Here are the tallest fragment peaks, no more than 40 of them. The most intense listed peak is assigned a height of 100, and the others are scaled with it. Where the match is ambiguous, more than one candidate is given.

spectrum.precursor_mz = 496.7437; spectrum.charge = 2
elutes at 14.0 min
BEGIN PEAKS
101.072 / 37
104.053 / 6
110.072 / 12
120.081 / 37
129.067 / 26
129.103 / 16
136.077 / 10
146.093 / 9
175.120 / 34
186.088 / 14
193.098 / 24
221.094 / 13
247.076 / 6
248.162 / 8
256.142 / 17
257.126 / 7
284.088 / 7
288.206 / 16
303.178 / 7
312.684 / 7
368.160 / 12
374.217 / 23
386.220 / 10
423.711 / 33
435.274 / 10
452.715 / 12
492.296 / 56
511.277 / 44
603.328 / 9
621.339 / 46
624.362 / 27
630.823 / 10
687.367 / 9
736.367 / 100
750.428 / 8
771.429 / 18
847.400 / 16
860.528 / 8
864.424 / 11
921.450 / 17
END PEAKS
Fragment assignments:
ion	m/z
y1	175.120
y2	288.206
y3	435.274
y4	492.296
y5	621.339
y6	736.367
y7	864.424
y8	921.450
b2	129.067
b3	257.126
y5-H2O	603.328
y7-NH3	847.400
y7-H2O(2+)	423.711
y8-NH3(2+)	452.715
a2	101.072
internal GQ	186.088
imm. F	120.081
Possible peptides: {"AGQDEGFIR": "99%"}
PTMs: none
Share of listed intensity explained: 61%
Cleavages seen: 8 of 8
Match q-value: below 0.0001
Source protein: CRISPR type III-associated RAMP protein Cmr6 (DEACI_0428, A0A8S0X0X0)
Protein positions: 314-322
Measured neutral mass: 991.473 Da
Order not fixed by the main ion series: none
Looks chimeric with: GYFLHAGAR, 2+, precursor 496.26. Ions: b2 221.094, y3 303.178, b3 368.160, y4 374.217, y5 511.277, y6 624.362, y7 771.429

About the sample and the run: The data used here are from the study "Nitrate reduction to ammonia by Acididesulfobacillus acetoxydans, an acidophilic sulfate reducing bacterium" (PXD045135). Source species: Acididesulfobacillus acetoxydans. Conditions of this sample: strain: DSM 29876; material: cells; medium: anoxic basal medium with glycerol and yeast extract; time: mid-exponential phase; treatment: sulfate as electron acceptor (20 mM sulfate). Protease used: trypsin. Tandem mass spectra were obtained on Orbitrap Exploris 480 by means of HCD fragmentation.